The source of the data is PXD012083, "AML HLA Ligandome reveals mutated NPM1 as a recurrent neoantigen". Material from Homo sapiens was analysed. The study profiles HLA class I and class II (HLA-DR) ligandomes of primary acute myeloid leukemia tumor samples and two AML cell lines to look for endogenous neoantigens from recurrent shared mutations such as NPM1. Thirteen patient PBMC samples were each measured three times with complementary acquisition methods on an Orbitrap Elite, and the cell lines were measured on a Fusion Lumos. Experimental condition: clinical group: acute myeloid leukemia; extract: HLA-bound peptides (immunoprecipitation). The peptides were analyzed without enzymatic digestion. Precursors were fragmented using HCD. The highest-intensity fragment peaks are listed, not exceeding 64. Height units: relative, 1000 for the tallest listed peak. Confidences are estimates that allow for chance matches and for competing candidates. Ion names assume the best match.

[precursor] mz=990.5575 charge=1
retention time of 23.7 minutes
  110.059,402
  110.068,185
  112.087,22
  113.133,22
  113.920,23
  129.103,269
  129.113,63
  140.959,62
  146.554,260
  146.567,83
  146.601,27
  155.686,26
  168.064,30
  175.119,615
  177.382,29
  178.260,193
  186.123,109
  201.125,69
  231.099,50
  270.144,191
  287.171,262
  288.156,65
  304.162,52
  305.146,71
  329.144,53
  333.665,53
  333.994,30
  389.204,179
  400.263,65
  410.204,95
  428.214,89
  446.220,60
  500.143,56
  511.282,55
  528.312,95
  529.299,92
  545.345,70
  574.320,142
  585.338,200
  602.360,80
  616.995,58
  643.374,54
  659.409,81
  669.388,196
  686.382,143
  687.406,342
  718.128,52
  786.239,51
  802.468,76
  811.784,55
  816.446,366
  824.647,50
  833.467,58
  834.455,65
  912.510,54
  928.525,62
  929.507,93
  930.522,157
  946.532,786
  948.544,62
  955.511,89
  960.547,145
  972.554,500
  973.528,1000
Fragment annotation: 175.119 [y1 +R], 304.162 [y2 +E], 545.345 [y4 +KL], 602.360 [y5 +G], 802.468 [y7 +VT], 288.156 [b3 +STV], 389.204 [b4 +T], 446.220 [b5 +G], 574.320 [b6 +K], 687.406 [b7 +L], 816.446 [b8 +E], 528.312 [y4-NH3], 585.338 [y5-NH3], 686.382 [y6-NH3], 428.214 [b5-H2O], 669.388 [b7-H2O], 659.409 [a7], 972.554 [p-H2O], 973.528 [p-NH3], 186.123 [int. GK], 201.125 [int. TV], 287.171 [int. TGK], 112.087 [imm R-NH3], 129.113 [imm R]
Best hit: STVTGKLER
Certainty: high, 99%
Other possibilities: n/a
Modifications: none | Elemental formula: C41H75N13O15 | Calculated mass: 989.5506 Da | Precursor mass error: -0.3 ppm | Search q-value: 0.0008 | From protein: WD40 repeat-containing protein SMU1 (SMU1, Q2TAY7) | Taxon: Homo sapiens